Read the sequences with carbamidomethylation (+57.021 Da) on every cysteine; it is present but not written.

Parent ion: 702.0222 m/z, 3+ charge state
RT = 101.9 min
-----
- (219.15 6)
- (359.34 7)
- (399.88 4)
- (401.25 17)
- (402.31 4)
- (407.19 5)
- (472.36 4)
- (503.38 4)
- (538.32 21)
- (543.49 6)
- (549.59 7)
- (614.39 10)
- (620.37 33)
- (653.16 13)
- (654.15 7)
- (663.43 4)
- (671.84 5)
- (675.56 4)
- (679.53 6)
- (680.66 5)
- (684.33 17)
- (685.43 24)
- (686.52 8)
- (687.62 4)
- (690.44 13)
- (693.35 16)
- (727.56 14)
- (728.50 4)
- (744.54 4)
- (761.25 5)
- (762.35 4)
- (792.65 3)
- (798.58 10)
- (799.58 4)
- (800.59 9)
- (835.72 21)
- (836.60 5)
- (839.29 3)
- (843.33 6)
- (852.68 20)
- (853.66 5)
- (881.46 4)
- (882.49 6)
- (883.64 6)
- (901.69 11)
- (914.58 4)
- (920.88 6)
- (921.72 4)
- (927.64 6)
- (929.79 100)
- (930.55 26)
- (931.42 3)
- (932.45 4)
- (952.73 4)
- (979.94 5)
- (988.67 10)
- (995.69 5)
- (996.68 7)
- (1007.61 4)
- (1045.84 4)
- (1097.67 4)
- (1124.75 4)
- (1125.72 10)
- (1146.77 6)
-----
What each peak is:
| m/z | ion |
|---|---|
| 219.15 | a2 |
| 401.25 | y3 |
| 402.31 | y3 isotope |
| 538.32 | y4 |
| 549.59 | y9^2 |
| 620.37 | y16^3 |
| 653.16 | y17^3 |
| 663.43 | y11^2 |
| 685.43 | y5 |
| 686.52 | y5 isotope |
| 727.56 | y12^2 |
| 798.58 | y6 |
| 799.58 | y6 isotope |
| 835.72 | y14^2 |
| 852.68 | b15^2 |
| 927.64 | y7 |
| 929.79 | y16^2 |
| 1007.61 | b9 |
| 1097.67 | y9 |
Possible peptides:
1. FVGMSEKLDGLELFHPER (prob. 0.99)
Formula: C95H146N24O28S | Calculated mass: 2103.0459 Da | Precursor mass error: -0.5 ppm | Matched intensity: 52% | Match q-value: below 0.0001 | Source protein: Signal recognition particle protein (ffh, A0A0H3K7R7) | Location: 273-290 | Species: Staphylococcus aureus | Precursor neutral mass: 2103.045 Da

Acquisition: Species sampled: Staphylococcus aureus subsp. aureus str. Newman. The sample: strain: Newman; material: cells; medium: chemically defined medium without methionine; treatment: methionine addition after methionine deprivation; dose: 10 mM methionine; time: 240 min after methionine addition; method: Orbitrap Elite, label-free. Protein digestion was performed with trypsin. Method used for fragmentation: CID. The fragment scans are low resolution (about ±0.5 m/z).